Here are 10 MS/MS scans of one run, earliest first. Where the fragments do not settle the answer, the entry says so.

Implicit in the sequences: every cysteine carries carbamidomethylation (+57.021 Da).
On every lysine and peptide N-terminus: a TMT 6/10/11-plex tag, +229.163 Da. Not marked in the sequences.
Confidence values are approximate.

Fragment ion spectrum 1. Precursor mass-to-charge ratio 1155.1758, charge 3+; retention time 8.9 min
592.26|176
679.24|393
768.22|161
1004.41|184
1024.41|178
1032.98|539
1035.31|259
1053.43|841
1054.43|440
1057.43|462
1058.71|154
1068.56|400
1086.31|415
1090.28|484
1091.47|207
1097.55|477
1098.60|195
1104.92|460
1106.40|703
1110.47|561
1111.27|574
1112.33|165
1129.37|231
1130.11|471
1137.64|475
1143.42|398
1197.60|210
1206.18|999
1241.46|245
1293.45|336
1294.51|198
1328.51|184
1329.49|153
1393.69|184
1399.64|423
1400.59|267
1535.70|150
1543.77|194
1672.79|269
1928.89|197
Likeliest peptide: SSSTSSSTVTSSAGSEQQNQSSSGS(ph)ESTDK (long shot); or SSSTSSSTVTSSAGSEQQNQSSS(ph)GSESTDK (long shot); or SSSTSSSTVTSSAGSEQQNQSS(ph)SGSESTDK (long shot); or SSSTSSSTVTSSAGSEQQNQSSSGSES(ph)TDK (long shot)
Positional isomers that this scan does not fully resolve.
Measured neutral mass: 3462.506 Da
Ions assigned, assuming the first: 1293.45: y10; 768.22: y12^2+; 1004.41: y16^2+; 1032.98: y17^2+; 1068.56: y18^2+; 1053.43: b9; 1241.46: b11; 1399.64: b13; 1543.77: b15; 1672.79: b16; 1928.89: b18; 1086.31: b20^2+; 1129.37: b21^2+; 1106.40: y20-H3PO4^2+; 1035.31: b9-H2O; 592.26: y3 or b4; 679.24: y4 or b5; 1024.41: y17-NH3^2+ or y17-H2O^2+; 1206.18: y21^2+ or y9; 1328.51: b12 or b25^2+; 1535.70: y12 or b29-H2O^2+; 1054.43: b9 isotope; 1294.51: y10 isotope; 1400.59: b13 isotope

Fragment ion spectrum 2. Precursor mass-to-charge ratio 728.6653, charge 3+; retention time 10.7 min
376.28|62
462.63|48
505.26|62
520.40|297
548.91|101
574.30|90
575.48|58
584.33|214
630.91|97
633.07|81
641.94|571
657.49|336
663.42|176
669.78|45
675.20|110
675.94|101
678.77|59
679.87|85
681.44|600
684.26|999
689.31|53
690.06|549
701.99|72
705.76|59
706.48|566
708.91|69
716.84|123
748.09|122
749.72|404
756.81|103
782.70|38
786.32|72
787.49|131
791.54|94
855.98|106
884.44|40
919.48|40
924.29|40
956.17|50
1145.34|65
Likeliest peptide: ELNSNHDGADETS(ph)EK (toss-up); or ELNSNHDGADET(ph)SEK (long shot)
Positional isomers that this scan does not fully resolve.
Measured neutral mass: 2182.974 Da
Ions assigned, assuming the first: 376.28: y1; 505.26: y2; 1145.34: y8; 630.91: y9^2+; 787.49: b5; 924.29: b6; 520.40: b7^2+; 548.91: b8^2+; 584.33: b9^2+; 641.94: b10^2+; 706.48: b11^2+; 574.30: y3-H3PO4; 675.20: y4-H3PO4; 884.44: y5-H2O; 919.48: y6-H3PO4; 633.07: b10-H2O^2+; 855.98: b14-H3PO4^2+; 756.81: b12^2+ or y11^2+; 791.54: b13-H3PO4^2+ or y12-NH3^2+

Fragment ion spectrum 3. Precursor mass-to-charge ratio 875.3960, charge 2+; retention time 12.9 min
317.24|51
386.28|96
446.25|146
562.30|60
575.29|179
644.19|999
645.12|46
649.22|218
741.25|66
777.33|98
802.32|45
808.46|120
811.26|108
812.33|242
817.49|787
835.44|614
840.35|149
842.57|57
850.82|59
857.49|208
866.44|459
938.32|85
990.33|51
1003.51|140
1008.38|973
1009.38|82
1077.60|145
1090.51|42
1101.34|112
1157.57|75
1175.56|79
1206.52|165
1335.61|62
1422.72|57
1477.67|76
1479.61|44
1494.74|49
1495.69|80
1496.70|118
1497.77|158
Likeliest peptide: SEES(ph)PVYSNSSVR (near certain)
Chemical formula: C67[13C]4H114N18[15N]O30P
Calculated mass: 1748.7821 Da
Measured neutral mass: 1748.777 Da
Order not shown by the fragments: P5-V6, N9-R13
Ions assigned: 562.30: y5; 649.22: y6; 812.33: y7; 1008.38: y9; 1175.56: y10; 317.24: b1; 446.25: b2; 575.29: b3; 938.32: b6; 1101.34: b7; 990.33: y9-H2O; 1077.60: y10-H3PO4; 1157.57: y10-H2O; 1206.52: y11-H3PO4; 1335.61: y12-H3PO4; 644.19: b4-H3PO4; 741.25: b5-H3PO4; 840.35: b6-H3PO4; 1003.51: b7-H3PO4; 1090.51: b8-H3PO4; 1477.67: b12-H3PO4; 811.26: a5; 866.44: parent-H2O^2+; 645.12: b4-H3PO4 isotope; 1009.38: y9 isotope

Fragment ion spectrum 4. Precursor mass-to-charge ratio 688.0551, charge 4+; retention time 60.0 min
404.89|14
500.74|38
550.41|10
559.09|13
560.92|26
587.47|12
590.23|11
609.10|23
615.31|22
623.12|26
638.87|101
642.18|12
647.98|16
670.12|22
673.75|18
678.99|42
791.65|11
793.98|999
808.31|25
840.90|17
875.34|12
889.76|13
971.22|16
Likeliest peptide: SAYQEYDS(ph)DS(ph)DVPEELKR (very likely)
Chemical formula: C106[13C]8H177N25[15N]2O47P2
Calculated mass: 2748.1974 Da
Measured neutral mass: 2748.191 Da
Order not shown by the fragments: S1-Q4, Y6-V12, P13-R18
Ions assigned: 500.74: y6^2+; 678.99: b4; 808.31: b5; 560.92: y12-H3PO4^3+; 615.31: y13-H3PO4^3+

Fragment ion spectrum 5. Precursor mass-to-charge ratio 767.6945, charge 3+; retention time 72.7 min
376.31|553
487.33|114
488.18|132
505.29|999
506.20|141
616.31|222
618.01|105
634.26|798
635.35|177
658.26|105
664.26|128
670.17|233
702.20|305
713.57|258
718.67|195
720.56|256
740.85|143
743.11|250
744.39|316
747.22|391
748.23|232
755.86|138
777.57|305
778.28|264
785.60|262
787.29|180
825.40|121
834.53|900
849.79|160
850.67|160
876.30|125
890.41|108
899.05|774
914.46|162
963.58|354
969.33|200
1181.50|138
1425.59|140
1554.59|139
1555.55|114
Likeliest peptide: IDEAES(ph)LNDEELEEK (near certain)
Chemical formula: C88[13C]8H156N19[15N]2O41P
Calculated mass: 2300.0714 Da
Measured neutral mass: 2300.062 Da
Order not shown by the fragments: I1-A4, S6-L7, D9-E10
Ions assigned: 376.31: y1; 505.29: y2; 634.26: y3; 747.22: y4; 876.30: y5; 618.01: y8^2+; 658.26: b4; 787.29: b5; 1181.50: b8; 1425.59: b10; 713.57: b10^2+; 1554.59: b11; 777.57: b11^2+; 834.53: b12^2+; 899.05: b13^2+; 963.58: b14^2+; 487.33: y2-H2O; 488.18: y2-NH3; 616.31: y3-H2O; 969.33: b7-H3PO4; 664.26: b10-H3PO4^2+; 785.60: b12-H3PO4^2+; 825.40: b12-H2O^2+; 849.79: b13-H3PO4^2+; 914.46: b14-H3PO4^2+; 506.20: y2 isotope; 635.35: y3 isotope; 748.23: y4 isotope; 1555.55: b11 isotope

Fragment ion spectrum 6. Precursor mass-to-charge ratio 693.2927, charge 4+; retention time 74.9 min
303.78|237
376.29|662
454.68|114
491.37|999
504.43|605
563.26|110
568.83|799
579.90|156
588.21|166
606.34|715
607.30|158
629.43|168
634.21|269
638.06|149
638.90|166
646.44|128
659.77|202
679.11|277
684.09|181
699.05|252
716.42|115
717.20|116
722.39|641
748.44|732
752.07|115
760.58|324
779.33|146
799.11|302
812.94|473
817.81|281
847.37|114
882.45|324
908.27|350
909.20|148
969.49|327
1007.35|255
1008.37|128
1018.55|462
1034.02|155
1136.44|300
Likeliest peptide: FGESEEVEMEVES(ph)DEEDDK (near certain)
Chemical formula: C106[13C]8H175N22[15N]2O51PS
Calculated mass: 2769.1505 Da
Measured neutral mass: 2769.142 Da
Order not shown by the fragments: F1-E3, S4-E5, S13-E15
Ions assigned: 376.29: y1; 491.37: y2; 606.34: y3; 303.78: y3^2+; 752.07: y10^2+; 817.81: y11^2+; 882.45: y12^2+; 563.26: b3; 779.33: b5; 908.27: b6; 454.68: b6^2+; 1007.35: b7; 1136.44: b8; 634.21: b9^2+; 699.05: b10^2+; 748.44: b11^2+; 812.94: b12^2+; 1018.55: b15^2+; 588.21: y3-H2O; 969.49: b15-H3PO4^2+; 1034.02: b16-H3PO4^2+; 847.37: b13-H3PO4^2+ or y5-NH3; 607.30: y3 isotope; 909.20: b6 isotope; 1008.37: b7 isotope

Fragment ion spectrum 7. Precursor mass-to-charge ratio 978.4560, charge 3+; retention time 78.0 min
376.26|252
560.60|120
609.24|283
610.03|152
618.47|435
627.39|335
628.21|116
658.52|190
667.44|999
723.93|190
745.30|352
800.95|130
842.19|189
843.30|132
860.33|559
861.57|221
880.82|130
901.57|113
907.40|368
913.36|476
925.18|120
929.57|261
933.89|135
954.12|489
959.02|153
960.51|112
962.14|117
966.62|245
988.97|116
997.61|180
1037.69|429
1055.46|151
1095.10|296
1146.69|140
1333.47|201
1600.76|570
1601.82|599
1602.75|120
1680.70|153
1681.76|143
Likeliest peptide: DSSIIDPGTEQDLPS(ph)PENSS(ph)VK (likely); or DSSIIDPGTEQDLPS(ph)PENS(ph)SVK (long shot)
Positional isomers that this scan does not fully resolve.
Measured neutral mass: 2932.346 Da
Ions assigned, assuming the first: 376.26: y1; 843.30: y5; 1333.47: y9; 667.44: y9^2+; 723.93: y10^2+; 960.51: y14^2+; 988.97: y15^2+; 1037.69: y16^2+; 1095.10: y17^2+; 745.30: b5; 860.33: b6; 1600.76: b13; 800.95: b13^2+; 1146.69: b19^2+; 1680.70: b14-NH3; 618.47: y9-H3PO4^2+ or y8^2+; 1601.82: b13 isotope; 1681.76: b14-NH3 isotope

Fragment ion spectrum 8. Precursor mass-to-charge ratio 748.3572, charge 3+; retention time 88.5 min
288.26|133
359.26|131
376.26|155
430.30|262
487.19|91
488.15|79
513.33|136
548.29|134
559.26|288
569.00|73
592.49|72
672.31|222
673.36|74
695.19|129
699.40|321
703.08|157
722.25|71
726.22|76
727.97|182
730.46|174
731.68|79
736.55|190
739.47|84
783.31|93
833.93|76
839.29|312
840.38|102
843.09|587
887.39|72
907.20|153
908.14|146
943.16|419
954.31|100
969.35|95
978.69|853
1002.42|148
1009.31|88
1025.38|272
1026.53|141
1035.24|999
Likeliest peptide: SES(ph)LIDASEDSQLEAAIR (likely); or S(ph)ESLIDASEDSQLEAAIR (long shot)
Positional isomers that this scan does not fully resolve.
Measured neutral mass: 2242.050 Da
Ions assigned, assuming the first: 288.26: y2; 359.26: y3; 430.30: y4; 559.26: y5; 672.31: y6; 887.39: y8; 1002.42: y9; 703.08: y13^2+; 726.22: b4; 839.29: b5; 954.31: b6; 1025.38: b7; 513.33: b7^2+; 722.25: b11^2+; 843.09: b13^2+; 907.20: b14^2+; 943.16: b15^2+; 978.69: b16^2+; 1035.24: b17^2+; 783.31: y7-NH3; 833.93: b13-H2O^2+; 969.35: b16-H2O^2+; 840.38: b5 isotope; 1026.53: b7 isotope

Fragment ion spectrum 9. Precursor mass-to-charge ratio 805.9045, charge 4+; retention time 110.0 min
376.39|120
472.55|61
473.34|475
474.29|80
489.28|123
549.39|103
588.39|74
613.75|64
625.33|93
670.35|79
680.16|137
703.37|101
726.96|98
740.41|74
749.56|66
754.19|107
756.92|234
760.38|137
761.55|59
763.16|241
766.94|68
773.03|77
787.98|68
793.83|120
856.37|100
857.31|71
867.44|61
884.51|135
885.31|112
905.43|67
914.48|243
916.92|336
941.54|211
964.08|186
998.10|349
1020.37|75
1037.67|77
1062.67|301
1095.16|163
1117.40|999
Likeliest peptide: SS(ph)PVPEM(ox)LEESQELLEPVVDDVPK (likely); or S(ph)SPVPEM(ox)LEESQELLEPVVDDVPK (long shot); or SSPVPEM(ox)LEES(ph)QELLEPVVDDVPK (long shot)
Positional isomers that this scan does not fully resolve.
Measured neutral mass: 3219.589 Da
Ions assigned, assuming the first: 376.39: y1; 473.34: y2; 549.39: y8^2+; 726.96: y11^2+; 680.16: b4; 941.54: b14^2+; 998.10: b15^2+; 1062.67: b16^2+; 884.51: y6-NH3; 474.29: y2 isotope

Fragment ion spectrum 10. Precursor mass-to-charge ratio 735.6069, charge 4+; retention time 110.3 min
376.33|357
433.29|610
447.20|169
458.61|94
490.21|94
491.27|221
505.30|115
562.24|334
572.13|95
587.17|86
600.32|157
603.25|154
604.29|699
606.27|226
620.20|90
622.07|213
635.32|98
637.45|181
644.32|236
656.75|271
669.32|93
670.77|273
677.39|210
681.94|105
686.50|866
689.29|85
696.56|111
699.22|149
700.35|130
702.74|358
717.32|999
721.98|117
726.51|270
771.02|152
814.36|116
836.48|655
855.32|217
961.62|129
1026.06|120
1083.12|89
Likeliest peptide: DGELPVEDDIDLS(ph)DVELDDLGK (toss-up)
Measured neutral mass: 2938.398 Da
Ions assigned: 376.33: y1; 433.29: y2; 814.36: y12^2+; 644.32: b4; 771.02: b12^2+; 961.62: b15^2+; 1026.06: b16^2+

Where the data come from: The sample was obtained from Homo sapiens. Nuclear/cytosolic fractionation; LysC/trypsin digestion, TMT labelling and pooling, Fe-NTA phosphopeptide enrichment, high-pH reversed-phase fractionation (6 fractions); nanoLC on Accucore150 C18, Orbitrap Fusion Lumos, SPS-MS3 TMT. Experimental condition: strain: HEK293T; material: cells; extract: phosphopeptide enrichment (Fe-NTA); fraction: 2. The digest was prepared with trypsin. Mass spectrometer: Orbitrap Fusion Lumos. Fragmentation method: CID. The fragment scans are low resolution (about ±0.5 m/z).